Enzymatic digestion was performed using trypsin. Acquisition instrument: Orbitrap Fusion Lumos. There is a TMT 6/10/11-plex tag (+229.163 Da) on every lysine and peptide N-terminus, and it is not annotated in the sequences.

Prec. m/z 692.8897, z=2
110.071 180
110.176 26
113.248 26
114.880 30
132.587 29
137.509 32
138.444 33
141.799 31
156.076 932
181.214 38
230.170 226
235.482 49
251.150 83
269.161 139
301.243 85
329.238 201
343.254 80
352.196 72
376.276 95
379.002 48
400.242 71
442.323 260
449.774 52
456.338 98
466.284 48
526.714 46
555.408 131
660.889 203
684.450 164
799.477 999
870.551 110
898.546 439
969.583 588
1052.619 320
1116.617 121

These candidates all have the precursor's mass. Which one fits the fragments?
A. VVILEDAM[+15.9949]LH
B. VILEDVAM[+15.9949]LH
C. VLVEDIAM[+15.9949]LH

Answer: B
b and y ions with a match: 6 for A, 10 for B and 7 for C.

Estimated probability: 99%
Fragment ions: 156.076 is y1, 269.161 is y2, 329.238 is b1, 442.323 is b2, 555.408 is b3, 684.450 is b4, 799.477 is b5, 898.546 is b6, 969.583 is b7, 1116.617 is b8, 251.150 is y2-H2O, 352.196 is y3-CH4SO, 1052.619 is b8-CH4SO, 301.243 is a1, 870.551 is a6, 660.889 is prec-CH4SO²⁺, 110.071 is immonium H, 230.170 is intact tag